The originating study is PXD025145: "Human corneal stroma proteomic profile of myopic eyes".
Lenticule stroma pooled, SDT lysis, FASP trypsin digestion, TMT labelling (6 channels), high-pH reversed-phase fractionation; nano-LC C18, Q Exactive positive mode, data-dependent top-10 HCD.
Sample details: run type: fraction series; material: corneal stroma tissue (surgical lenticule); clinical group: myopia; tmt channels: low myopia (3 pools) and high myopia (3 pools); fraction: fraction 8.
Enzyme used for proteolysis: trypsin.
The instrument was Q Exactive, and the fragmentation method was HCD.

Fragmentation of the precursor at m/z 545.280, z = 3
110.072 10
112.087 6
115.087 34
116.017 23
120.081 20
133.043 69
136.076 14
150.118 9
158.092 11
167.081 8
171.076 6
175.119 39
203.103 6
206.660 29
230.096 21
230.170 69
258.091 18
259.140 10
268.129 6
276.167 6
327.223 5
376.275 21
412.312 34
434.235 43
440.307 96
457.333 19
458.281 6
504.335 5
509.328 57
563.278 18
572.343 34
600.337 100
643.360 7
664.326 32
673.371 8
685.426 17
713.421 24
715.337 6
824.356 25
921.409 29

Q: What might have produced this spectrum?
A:
#1 (+229.16)-PIC(+57.02)LPC(+57.02)TEGTTR (0.99)

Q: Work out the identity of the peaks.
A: y1 (175.119), y2 (276.167), y4 (434.235), y5 (563.278), y6 (664.326), y7 (824.356), y8 (921.409), b1 (327.223), b2 (440.307), b3 (600.337), b4 (713.421), y1-17 (158.092), y2-17 (259.140), a2 (412.312), a3 (572.343), a4 (685.426), internal TT (203.103), internal PC(+57.02)-28 (230.096), internal PC(+57.02) (258.091), imm(R-17) (112.087), imm(C(cam)) (133.043), cleaved tag (230.170)

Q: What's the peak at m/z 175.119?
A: That peak, m/z 175.119, is y1: the last residue (R), charge 1+.

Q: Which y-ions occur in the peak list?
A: y1, y2, y4, y5, y6, y7 and y8.